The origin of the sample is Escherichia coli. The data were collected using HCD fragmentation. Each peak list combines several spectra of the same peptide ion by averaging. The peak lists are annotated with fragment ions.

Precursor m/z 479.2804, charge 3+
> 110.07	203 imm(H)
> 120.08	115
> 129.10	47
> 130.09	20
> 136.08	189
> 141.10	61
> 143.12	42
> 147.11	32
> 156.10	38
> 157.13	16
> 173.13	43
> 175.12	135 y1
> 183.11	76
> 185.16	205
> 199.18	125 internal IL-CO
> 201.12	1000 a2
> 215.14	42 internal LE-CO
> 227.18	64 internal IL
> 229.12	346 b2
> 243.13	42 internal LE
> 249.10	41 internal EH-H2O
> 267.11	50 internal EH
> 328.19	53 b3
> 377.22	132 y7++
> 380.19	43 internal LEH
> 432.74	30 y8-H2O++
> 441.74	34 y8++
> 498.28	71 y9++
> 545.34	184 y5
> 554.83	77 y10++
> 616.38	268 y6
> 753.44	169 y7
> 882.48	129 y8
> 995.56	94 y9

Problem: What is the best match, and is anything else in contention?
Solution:
1) DLVILEHAGTVIR [very strong]